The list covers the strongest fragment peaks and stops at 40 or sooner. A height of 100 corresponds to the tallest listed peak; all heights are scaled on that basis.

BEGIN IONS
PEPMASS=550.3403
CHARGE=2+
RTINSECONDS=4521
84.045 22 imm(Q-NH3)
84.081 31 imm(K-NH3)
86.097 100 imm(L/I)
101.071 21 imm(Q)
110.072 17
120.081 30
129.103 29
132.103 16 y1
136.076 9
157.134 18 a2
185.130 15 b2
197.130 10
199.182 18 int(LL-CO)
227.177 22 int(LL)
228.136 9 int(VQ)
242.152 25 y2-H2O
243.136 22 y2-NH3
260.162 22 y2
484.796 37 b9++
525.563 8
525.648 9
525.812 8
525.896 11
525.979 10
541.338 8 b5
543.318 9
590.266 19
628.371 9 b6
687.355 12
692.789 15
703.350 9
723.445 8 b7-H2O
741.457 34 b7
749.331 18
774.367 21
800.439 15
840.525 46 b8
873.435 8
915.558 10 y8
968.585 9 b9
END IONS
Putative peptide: ALLKDSIVQL - very high, 99%
Mods: none
Formula: C50H90N12O15
Theoretical neutral mass: 1098.6649 Da
Precursor mass error: +1.1 ppm
Protein: cAMP-dependent protein kinase type I-alpha regulatory subunit (PRKAR1A, P10644)
Location: 29-38
Precursor neutral mass: 1098.666 Da

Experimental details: This sample is of Homo sapiens origin. The sample: run type: fraction series; strain: SK-N-MC expressing HLA-A*02:01; material: cells; health: Ewing sarcoma; treatment: interferon gamma; dose: 100 IU/mL; time: 24 h; extract: HLA class I peptides (bb7.2 immunoprecipitation); fraction: 6. The experiment did not involve protease digestion of the sample. Fragmentation: HCD; instrument: Orbitrap Fusion.